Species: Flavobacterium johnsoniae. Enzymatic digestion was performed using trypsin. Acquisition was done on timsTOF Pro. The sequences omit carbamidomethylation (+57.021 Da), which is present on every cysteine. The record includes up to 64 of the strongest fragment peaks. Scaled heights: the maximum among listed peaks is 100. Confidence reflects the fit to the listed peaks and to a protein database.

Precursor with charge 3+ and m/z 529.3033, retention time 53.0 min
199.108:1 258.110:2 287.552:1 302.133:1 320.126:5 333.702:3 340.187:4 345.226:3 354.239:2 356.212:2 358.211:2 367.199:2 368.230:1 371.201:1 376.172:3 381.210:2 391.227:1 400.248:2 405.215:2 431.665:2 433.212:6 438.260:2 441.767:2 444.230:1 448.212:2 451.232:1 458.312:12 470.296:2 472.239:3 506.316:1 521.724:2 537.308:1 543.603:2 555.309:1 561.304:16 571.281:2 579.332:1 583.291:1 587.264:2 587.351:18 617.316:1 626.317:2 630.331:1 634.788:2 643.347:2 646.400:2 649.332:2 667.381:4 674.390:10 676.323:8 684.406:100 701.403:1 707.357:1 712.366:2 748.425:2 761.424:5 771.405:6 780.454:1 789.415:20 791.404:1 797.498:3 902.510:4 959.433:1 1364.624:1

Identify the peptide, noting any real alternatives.
DIKDFGLIPEIIGR
Confidence: 0.99

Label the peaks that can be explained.
320.126 [internal DFG], 333.702 [y6-H2O++], 340.187 [b3-NH3], 345.226 [y3], 433.212 [internal DFGL], 458.312 [y4], 472.239 [b4], 587.351 [y5], 667.381 [y6-NH3], 676.323 [b6], 684.406 [y6], 761.424 [a7], 771.405 [b7-H2O], 780.454 [y7-NH3], 789.415 [b7], 797.498 [y7], 902.510 [b8]

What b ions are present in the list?
b4, b6, b7 and b8.

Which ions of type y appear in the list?
y3, y4, y5, y6 and y7.

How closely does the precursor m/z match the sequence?
Calculated m/z: 529.3031; error: +0.3 ppm.